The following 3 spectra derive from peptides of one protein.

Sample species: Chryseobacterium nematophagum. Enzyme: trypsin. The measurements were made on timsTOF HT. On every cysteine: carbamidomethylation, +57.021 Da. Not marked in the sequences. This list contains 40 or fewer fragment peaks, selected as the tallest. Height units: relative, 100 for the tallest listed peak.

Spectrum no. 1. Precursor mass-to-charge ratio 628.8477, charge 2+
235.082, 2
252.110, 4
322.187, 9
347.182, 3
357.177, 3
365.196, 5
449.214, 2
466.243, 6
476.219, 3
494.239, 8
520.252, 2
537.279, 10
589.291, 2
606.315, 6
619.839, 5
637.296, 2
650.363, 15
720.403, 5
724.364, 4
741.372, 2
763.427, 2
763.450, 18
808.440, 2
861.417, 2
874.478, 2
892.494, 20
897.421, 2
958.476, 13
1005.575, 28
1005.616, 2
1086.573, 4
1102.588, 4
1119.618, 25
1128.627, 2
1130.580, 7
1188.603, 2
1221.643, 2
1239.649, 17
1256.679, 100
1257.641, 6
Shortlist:
1. HNLELLAGFSR (very high)
Fragment annotation: prec = 1256.679; y9 = 1005.575; y10 = 1119.618; y8 = 892.494; y7 = 763.450; y6 = 650.363; y5 = 537.279; b4 = 494.239; y4 = 466.243; b6 = 720.403; prec-H2O 2+ = 619.839; b3 = 365.196; b2 = 252.110; y10-NH3 = 1102.588; b3-H2O = 347.182; internal NLE = 357.177; y4-NH3 = 449.214; b2-NH3 = 235.082; y8-H2O = 874.478; y5-NH3 = 520.252

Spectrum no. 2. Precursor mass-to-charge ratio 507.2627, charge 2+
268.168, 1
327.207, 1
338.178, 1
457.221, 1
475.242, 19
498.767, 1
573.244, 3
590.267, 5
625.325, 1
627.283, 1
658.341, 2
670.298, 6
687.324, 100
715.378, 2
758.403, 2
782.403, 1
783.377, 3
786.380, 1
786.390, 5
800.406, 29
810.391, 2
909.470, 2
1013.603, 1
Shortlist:
1. NVIPDHYR (very high)
Fragment annotation: y5 = 687.324; y6 = 800.406; y3 = 475.242; y5-NH3 = 670.298; y4 = 590.267; y4-NH3 = 573.244; y6-NH3 = 783.377; b6-H2O = 658.341; y6-H2O = 782.403; b3 = 327.207; y2 = 338.178

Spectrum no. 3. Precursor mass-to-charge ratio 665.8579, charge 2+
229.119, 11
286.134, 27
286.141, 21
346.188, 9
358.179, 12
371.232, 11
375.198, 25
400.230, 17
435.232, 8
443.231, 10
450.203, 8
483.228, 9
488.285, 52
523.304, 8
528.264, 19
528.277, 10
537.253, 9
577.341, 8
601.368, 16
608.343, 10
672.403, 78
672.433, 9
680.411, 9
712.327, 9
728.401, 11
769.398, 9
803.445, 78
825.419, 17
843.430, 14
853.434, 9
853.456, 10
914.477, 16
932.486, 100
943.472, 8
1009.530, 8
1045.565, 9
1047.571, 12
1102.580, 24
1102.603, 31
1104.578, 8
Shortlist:
1. DLGLEMALLNNK (very high)
Fragment annotation: y8 = 932.486; y7 = 803.445; y6 = 672.403; y4 = 488.285; y10 = 1102.603; y3 = 375.198; b3 = 286.141; b5 = 528.264; b8-H2O = 825.419; y5 = 601.368; y8-H2O = 914.477; b8 = 843.430; b2 = 229.119; y11 2+ = 608.343; b7-H2O = 712.327; y9 = 1045.565

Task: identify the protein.
SusC/RagA family TonB-linked outer membrane protein (D1632_13015, A0A3M7L928).

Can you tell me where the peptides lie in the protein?
HNLELLAGFSR (431-441), NVIPDHYR (484-491), DLGLEMALLNNK (612-623).

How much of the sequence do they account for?
3% coverage, from 31 of 941 residues.